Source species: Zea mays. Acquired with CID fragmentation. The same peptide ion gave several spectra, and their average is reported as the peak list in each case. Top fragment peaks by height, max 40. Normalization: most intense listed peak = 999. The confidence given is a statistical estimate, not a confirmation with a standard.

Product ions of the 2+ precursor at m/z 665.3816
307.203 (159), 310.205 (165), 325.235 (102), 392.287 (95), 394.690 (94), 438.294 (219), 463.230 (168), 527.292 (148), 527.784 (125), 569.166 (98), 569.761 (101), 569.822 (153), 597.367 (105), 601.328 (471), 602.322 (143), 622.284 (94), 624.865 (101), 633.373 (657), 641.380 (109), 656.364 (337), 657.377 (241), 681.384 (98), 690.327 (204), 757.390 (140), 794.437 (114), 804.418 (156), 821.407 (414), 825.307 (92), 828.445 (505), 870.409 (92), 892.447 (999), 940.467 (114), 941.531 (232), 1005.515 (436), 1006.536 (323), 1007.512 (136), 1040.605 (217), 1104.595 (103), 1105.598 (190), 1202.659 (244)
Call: KPVIAGDTLIM(ox)R (near certain)
Share of listed intensity explained: 58%
Residues the ladder does not order: G6-D7, T8-R12
Fragment matches: {"y8": 892.447, "precursor-CH4SO++": 633.373, "y8-CH4SO": 828.445, "y11++": 601.328, "y9": 1005.515, "y7": 821.407, "precursor-H2O++": 656.364, "y9-CH4SO": 941.531, "b4": 438.294, "y10-CH4SO": 1040.605, "internal PVI": 310.205, "b3-H2O": 307.203, "y10": 1104.595, "b7": 681.384}